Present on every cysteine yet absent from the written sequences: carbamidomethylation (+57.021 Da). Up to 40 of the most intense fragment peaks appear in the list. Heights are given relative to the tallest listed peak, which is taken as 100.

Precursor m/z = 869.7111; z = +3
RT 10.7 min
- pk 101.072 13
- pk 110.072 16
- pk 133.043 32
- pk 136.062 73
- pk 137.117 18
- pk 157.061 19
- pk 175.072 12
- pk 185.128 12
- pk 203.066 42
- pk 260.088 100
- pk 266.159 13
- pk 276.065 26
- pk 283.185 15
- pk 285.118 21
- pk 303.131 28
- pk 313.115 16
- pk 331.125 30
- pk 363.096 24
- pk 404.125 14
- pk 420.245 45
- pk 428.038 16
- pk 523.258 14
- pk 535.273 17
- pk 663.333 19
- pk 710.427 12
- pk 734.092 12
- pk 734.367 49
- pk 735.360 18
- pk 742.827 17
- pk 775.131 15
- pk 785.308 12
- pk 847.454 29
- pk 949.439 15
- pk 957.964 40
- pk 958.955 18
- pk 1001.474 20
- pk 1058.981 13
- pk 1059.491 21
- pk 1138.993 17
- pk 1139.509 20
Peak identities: y(2)+ = 283.185 | y(3)+ = 420.245 | y(4)+ = 535.273 | y(5)+ = 663.333 | y(6)+ = 734.367 | y(7)+ = 847.454 | y(17)++ = 957.964 | y(18)++ = 1001.474 | y(19)++ = 1058.981 | y(20)++ = 1138.993 | b(2)+ = 203.066 | b(3)+ = 260.088 | b(4)+ = 331.125 | y(1)-H2O+ = 137.117 | y(2)-NH3+ = 266.159 | y(9)-NH3++ = 523.258 | y(17)-NH3++ = 949.439 | b(4)-H2O+ = 313.115 | a(2)+ = 175.072 | a(4)+ = 303.131 | int(IA) = 185.128 | int(CD) = 276.065 | int(CDS) = 363.096 | int(DGAC) = 404.125 | imm. Q = 101.072 | imm. H = 110.072 | imm. C(cam) = 133.043 | y(19)++ iso1 = 1059.491
Hits:
1) SDGACDSPSSDK[+8.0142]ENSSQIAQDHQK[+8.0142] | firm, 99%
Mods: a heavy SILAC label on K12 and a heavy SILAC label on K24
Chemical formula: C88[13C]12H159N29[15N]4O46S
Error: -0.3 ppm
Bond coverage: 12 of 23
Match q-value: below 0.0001
From protein: Tyrosine-protein kinase BAZ1B (BAZ1B, Q9UIG0)
Residues: 152-175
Observed mass: 2606.111 Da
Residues the ladder does not order: S1-D2, P8-Q17, Q23-K24

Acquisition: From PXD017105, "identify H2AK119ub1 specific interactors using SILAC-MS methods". This one is from Homo sapiens. Sample details: strain: HEK293T; material: nuclear extract pull-down; extract: mononucleosome pull-down, in-gel digest; bait: H2AK119ub1 mononucleosome and unmodified H2A mononucleosome mixed. The peptides result from digestion with trypsin. MS/MS on Q Exactive, fragmentation by HCD.